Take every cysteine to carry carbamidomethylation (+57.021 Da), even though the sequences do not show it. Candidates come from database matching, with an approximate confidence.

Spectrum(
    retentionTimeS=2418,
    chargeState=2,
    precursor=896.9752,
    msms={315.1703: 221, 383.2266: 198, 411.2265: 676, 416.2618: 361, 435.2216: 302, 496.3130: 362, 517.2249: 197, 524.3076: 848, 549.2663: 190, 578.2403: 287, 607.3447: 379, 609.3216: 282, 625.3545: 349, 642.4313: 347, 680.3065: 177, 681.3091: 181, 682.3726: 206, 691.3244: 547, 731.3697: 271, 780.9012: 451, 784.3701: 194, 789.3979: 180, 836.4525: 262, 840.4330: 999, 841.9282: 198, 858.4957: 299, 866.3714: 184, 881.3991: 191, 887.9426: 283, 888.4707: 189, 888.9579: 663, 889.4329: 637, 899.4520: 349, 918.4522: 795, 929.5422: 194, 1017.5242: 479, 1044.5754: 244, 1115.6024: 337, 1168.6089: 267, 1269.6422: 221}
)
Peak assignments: 609.3216 y5, 836.4525 y7, 1168.6089 y10, 1269.6422 y11, 840.4330 y15++, 411.2265 b4, 524.3076 b5, 625.3545 b6, 682.3726 b7, 607.3447 b6-H2O, 383.2266 a4, 496.3130 a5, 888.4707 prec-NH3++
Possible peptides:
  LPAELTGFQQVDLYAK: 0.90
Modified residues: none
Molecular formula: C83H129N19O25
Theoretical neutral mass: 1791.9407 Da
Share of listed intensity explained: 37%
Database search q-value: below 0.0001
Looks chimeric with: NLSSDNFVNLLDDSNK (2+), giving 517.2249 b5, 578.2403 y5, 691.3244 y6, 918.4522 y8, 1017.5242 y9

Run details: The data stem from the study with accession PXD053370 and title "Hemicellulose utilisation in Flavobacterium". The sample material stems from Flavobacterium sp. F52. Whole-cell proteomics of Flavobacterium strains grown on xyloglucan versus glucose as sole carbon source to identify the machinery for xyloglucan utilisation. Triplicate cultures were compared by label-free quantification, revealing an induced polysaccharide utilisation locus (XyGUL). Sample conditions: strain: DSM2064 (UW101); material: whole cells; medium: minimal A medium with xyloglucan. Enzyme used for proteolysis: trypsin. The mass spectrometer used for acquisition was Orbitrap Fusion.